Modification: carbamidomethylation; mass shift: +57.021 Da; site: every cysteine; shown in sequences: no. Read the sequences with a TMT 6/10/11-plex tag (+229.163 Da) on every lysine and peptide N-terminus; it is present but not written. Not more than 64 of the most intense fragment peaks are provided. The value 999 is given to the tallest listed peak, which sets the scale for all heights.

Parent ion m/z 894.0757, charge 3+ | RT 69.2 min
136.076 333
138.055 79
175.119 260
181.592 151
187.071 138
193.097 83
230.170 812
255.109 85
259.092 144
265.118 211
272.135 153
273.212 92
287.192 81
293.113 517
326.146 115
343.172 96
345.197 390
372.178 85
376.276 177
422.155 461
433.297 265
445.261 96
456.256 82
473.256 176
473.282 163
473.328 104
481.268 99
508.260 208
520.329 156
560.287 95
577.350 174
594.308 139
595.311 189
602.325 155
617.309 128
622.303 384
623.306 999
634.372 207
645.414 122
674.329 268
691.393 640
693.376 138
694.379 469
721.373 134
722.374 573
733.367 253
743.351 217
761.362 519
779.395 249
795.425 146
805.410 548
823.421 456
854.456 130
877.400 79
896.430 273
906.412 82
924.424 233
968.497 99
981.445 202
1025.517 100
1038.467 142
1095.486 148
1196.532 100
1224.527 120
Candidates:
1) GGESGGSYGGGEEASGSGGGYGGGSGK	99%
Modifications: only the fixed ones; Intensity explained: 42%; From protein: Keratin, type I cytoskeletal 9 (KRT9, P35527); Location: 593-619; Organism: Homo sapiens; Precursor neutral mass: 2679.205 Da
Fragment matches:
136.076,immonium Y
230.170,intact tag
287.192,b1
376.276,y1
433.297,y2
445.261,a3
473.256,b3
520.329,y3
560.287,b4
577.350,y4
617.309,b5
634.372,y5
674.329,b6
691.393,y6
733.367,a7
743.351,b7-H2O
761.362,b7
854.456,y7
896.430,a8
906.412,b8-H2O
924.424,b8
968.497,y9
981.445,b9
1025.517,y10
1038.467,b10
1095.486,b11
1196.532,a12
1224.527,b12

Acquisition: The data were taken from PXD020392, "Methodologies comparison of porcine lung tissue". organism=Sus scrofa domesticus. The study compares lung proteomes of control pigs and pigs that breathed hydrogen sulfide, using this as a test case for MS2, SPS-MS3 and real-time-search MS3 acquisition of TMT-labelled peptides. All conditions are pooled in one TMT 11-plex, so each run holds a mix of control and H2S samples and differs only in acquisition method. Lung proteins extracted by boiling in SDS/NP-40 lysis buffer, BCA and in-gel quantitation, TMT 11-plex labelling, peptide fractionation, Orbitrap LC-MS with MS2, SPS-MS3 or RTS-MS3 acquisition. The sample: material: lung tissue; tmt mix: control and hydrogen sulfide inhalation lung samples; fraction: fraction 4. The proteins underwent trypsin digestion. Acquisition: HCD on Orbitrap Fusion Lumos.